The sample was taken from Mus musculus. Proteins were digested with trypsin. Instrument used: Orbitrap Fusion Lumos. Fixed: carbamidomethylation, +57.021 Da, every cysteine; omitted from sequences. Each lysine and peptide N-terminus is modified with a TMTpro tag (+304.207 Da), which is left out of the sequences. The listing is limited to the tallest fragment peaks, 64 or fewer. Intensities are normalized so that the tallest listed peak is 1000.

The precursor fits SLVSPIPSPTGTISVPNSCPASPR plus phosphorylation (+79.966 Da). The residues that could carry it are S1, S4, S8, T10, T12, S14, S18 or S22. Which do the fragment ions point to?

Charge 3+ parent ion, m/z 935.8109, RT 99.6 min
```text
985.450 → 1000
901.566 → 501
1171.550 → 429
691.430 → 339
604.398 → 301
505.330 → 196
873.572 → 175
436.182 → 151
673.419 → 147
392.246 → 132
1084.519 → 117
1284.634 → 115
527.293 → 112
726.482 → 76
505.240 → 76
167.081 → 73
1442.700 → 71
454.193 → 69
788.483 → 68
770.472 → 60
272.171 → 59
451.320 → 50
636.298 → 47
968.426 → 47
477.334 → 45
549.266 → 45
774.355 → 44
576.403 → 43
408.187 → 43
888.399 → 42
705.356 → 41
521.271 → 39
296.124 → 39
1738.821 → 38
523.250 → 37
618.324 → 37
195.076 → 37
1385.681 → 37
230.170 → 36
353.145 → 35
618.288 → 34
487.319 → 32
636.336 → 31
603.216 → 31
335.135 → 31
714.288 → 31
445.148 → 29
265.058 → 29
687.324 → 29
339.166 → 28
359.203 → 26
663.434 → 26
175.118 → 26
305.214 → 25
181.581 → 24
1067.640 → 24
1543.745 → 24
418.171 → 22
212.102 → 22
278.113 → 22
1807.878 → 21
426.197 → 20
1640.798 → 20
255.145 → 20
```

Fits S8, not T10: y15 at 1543.745 and y16 at 1640.798. What is seen for b4 at 691.430, b5 at 788.483 and b6 at 901.566 fits S8 and does not fit S4. Take y13 at 1385.681, y14 at 1442.700 and y15 at 1543.745: this evidence fits S8 and not T12. S8 carries the modification: SLVSPIPS(ph)PTGTISVPNSCPASPR.

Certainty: 0.99
Matched peaks: 175.118 [y1], 272.171 [y2], 359.203 [y3], 527.293 [y5], 687.324 [y6], 774.355 [y7], 888.399 [y8], 985.450 [y9], 1084.519 [y10], 1171.550 [y11], 1284.634 [y12], 1385.681 [y13], 1442.700 [y14], 1543.745 [y15], 1640.798 [y16], 392.246 [b1], 505.330 [b2], 604.398 [b3], 691.430 [b4], 788.483 [b5], 901.566 [b6], 255.145 [y2-NH3], 968.426 [y9-NH3], 487.319 [b2-H2O], 673.419 [b4-H2O], 770.472 [b5-H2O], 1067.640 [b8-H3PO4], 477.334 [a2], 576.403 [a3], 663.434 [a4], 873.572 [a6], 212.102 [internal-PN], 265.058 [internal-PS(ph)], 305.214 [whole tag]